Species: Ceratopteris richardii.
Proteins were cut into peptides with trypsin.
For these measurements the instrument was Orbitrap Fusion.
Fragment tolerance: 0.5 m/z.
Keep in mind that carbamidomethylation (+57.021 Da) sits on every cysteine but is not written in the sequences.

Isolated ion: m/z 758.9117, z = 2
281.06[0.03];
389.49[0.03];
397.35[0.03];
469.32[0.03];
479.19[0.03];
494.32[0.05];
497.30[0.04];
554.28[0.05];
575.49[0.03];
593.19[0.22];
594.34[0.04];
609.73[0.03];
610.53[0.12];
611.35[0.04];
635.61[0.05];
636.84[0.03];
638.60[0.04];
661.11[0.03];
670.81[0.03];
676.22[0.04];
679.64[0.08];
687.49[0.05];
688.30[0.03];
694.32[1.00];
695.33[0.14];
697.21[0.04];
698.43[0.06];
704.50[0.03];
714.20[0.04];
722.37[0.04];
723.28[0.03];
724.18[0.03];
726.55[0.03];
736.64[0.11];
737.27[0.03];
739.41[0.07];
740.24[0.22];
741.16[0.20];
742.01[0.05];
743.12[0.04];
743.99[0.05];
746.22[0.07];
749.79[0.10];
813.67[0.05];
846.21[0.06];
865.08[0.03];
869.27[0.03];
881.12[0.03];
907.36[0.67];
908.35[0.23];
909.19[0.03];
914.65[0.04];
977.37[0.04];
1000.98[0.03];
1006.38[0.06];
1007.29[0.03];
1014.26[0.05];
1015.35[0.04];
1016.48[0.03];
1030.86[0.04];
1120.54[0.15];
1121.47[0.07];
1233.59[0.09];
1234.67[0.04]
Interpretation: IGILNVPAWYDAGK, probability 90%
Mass error: +0.2 ppm; Share of listed intensity explained: 38%; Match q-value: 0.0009; Protein: Chlorophyll a-b binding protein, chloroplastic (KP509_33G046000, A0A8T2QP77); Location: 117-130; Organism: Ceratopteris richardii; Observed mass: 1515.809 Da; Stretches of unproven order: I1-I3, P7-A8, W9-K14
Peak assignments:
- 397.35: b4
- 494.32: b5-NH3
- 593.19: b6-NH3
- 594.34: b6-NH3 13C
- 610.53: b6
- 611.35: b6 13C
- 722.37: y6-NH3
- 739.41: y6
- 749.79: precursor-H2O 2+
- 907.36: y8
- 908.35: y8 13C
- 1006.38: y9
- 1007.29: y9 13C
- 1120.54: y10
- 1121.47: y10 13C
- 1233.59: y11
- 1234.67: y11 13C